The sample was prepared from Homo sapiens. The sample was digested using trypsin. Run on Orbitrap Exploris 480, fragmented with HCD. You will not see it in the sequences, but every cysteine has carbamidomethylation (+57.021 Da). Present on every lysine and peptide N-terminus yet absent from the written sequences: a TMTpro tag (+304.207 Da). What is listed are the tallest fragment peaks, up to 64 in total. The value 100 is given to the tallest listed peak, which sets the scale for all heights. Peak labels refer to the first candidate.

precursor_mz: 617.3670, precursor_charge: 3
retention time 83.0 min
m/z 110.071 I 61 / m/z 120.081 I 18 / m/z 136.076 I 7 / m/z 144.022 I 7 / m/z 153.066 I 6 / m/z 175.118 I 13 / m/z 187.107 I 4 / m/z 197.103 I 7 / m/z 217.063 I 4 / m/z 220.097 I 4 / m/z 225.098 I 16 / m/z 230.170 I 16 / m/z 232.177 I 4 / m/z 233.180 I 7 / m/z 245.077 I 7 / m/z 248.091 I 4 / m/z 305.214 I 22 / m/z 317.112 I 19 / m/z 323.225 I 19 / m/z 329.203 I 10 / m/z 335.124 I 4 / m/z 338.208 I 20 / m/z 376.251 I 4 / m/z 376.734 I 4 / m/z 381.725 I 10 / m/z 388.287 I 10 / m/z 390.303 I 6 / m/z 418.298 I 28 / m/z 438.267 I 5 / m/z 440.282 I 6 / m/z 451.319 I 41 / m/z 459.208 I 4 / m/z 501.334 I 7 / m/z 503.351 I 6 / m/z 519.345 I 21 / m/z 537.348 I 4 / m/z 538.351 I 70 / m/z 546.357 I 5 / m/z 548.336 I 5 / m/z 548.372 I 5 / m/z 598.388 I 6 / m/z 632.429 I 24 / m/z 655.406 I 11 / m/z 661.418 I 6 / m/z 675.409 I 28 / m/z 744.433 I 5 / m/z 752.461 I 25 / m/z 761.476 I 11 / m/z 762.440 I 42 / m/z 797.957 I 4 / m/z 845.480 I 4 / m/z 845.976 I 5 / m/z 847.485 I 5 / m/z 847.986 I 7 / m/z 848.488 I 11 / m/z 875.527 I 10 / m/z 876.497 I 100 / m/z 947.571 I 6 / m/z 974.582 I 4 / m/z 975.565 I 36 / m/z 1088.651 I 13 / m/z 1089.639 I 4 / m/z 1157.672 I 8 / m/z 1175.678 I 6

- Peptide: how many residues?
  Residue count: 11.

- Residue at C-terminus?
  K, lysine.

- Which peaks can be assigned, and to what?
  451.319: y1
538.351: y2
675.409: y3
338.208: y3++
762.440: y4
381.725: y4++
875.527: y5
438.267: y5++
418.298: b1
519.345: b2
632.429: b3
761.476: b4
876.497: b5
975.565: b6
1088.651: b7
1175.678: b8
329.203: y3-H2O++
744.433: y4-H2O
501.334: b2-H2O
1157.672: b8-H2O
390.303: a1
947.571: a6
197.103: SH-CO internal
225.098: SH internal
245.077: ED internal
459.208: TLED internal
110.071: imm(H)
305.214: whole tag

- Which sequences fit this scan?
  ITLEDVISHSK (confidence 0.99)

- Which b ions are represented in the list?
  b1, b2, b3, b4, b5, b6, b7 and b8.